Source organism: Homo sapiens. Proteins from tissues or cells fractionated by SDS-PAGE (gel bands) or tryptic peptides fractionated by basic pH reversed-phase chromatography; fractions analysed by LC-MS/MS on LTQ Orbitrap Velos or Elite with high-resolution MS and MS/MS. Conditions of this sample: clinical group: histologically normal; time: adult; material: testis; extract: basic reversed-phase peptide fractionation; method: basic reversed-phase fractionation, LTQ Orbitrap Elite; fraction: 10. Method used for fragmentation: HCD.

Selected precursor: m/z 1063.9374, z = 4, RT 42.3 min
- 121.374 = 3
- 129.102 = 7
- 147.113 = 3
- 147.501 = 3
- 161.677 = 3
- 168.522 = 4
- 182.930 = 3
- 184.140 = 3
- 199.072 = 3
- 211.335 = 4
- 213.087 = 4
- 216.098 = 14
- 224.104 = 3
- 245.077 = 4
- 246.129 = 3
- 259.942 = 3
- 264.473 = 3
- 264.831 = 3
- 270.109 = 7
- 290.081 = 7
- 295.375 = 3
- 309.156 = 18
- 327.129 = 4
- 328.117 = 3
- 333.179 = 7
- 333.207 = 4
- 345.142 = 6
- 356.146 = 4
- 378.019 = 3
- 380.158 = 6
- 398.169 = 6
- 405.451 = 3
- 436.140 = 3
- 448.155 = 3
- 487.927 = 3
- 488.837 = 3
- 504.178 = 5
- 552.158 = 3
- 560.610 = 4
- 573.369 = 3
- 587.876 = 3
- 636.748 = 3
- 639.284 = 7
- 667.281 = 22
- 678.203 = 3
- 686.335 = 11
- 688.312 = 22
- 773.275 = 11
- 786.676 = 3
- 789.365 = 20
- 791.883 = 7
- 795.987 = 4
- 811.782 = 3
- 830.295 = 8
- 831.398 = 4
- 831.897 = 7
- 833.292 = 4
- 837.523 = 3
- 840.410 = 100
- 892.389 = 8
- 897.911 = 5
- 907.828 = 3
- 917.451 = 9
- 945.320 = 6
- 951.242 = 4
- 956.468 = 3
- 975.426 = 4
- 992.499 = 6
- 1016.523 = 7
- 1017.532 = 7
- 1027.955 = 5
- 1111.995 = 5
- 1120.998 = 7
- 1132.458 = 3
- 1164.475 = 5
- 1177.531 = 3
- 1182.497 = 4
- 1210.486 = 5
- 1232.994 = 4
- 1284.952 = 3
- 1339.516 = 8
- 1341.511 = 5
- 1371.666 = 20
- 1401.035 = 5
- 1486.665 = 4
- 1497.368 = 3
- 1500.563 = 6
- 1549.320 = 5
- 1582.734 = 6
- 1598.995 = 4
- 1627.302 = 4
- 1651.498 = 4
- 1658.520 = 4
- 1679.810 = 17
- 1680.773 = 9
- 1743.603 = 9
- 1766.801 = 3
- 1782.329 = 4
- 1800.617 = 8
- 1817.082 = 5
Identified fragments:
  129.102 y1-H2O
  147.113 y1
  199.072 b2-NH3
  213.087 int PD
  216.098 b2
  245.077 int ED
  270.109 int DGP
  290.081 int C[Carbamidomethyl]E
  309.156 int PPN
  327.129 b3-H2O
  328.117 b3-NH3
  333.179 y3
  345.142 b3
  356.146 int PEE
  398.169 int PDGQ
  504.178 int QEMD
  560.610 y15^3
  639.284 a6
  667.281 b6
  686.335 y12^2
  688.312 y6
  789.365 y7
  791.883 y14^2
  831.398 y15-H2O^2
  831.897 y15-NH3^2
  840.410 y15^2
  892.389 b8
  897.911 y16^2
  917.451 y8
  975.426 b9-H2O
  1016.523 y9
  1017.532 y9 isotope
  1027.955 y18^2
  1111.995 y20-NH3^2
  1182.497 a11
  1210.486 b11
  1339.516 b12
  1371.666 y12
  1582.734 y14
  1679.810 y15
  1743.603 b15
Ranked matches: {"SQEQGHPQTGC[Carbamidomethyl]EC[Carbamidomethyl]EDGPDGQEMDPPNPEEVKTPEEGEK isolated at M+1": 0.60, "SQEQGHPQTGC[Carbamidomethyl]EC[Carbamidomethyl]EDGPDGQ[Deamidated]EMDPPNPEEVKTPEEGEK": 0.30}
Either deamidation, or the instrument picked a heavier isotope.
Measured neutral mass: 4251.720 Da (M+1 peak)